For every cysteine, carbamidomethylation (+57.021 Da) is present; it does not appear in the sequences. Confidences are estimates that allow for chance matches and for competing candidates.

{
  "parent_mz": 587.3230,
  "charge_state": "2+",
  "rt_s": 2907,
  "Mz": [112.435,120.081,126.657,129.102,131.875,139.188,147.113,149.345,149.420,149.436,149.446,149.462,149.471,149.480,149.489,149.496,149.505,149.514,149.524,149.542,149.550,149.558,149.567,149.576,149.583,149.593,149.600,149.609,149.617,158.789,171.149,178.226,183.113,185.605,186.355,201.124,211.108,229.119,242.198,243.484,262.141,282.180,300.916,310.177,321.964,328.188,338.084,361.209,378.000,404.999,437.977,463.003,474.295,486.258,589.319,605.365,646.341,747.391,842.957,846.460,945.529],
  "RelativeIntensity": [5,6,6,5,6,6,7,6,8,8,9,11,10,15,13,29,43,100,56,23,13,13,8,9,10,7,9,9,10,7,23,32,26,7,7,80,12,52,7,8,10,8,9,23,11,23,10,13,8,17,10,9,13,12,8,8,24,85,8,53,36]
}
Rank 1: EVVVTGDLVDK (99%)
Modifications: none
Formula: C51H88N12O19
Monoisotopic mass: 1172.6289 Da
Precursor mass error: +2.2 ppm
Intensity explained: 40%
Bond coverage: 9 of 10
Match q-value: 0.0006
Source protein: DNA replication licensing factor MCM2 (PBANKA_1024900, A0A509AJY2)
Taxon: Plasmodium berghei
Measured neutral mass: 1172.631 Da
Interpreted peaks: {"y7": 747.391, "a2": 201.124, "y8": 846.460, "b2": 229.119, "y9": 945.529, "y6": 646.341, "b3-H2O": 310.177, "b3": 328.188, "y4": 474.295, "y3": 361.209, "b2-H2O": 211.108, "y2": 262.141, "y5": 589.319, "y1": 147.113, "y1-H2O": 129.102}

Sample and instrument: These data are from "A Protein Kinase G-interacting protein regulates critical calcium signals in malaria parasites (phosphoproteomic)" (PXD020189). Source species: Plasmodium berghei ANKA. Conditions of this sample: strain: ANKA. Peptides were generated by digestion with trypsin. The instrument used was Orbitrap Fusion Lumos.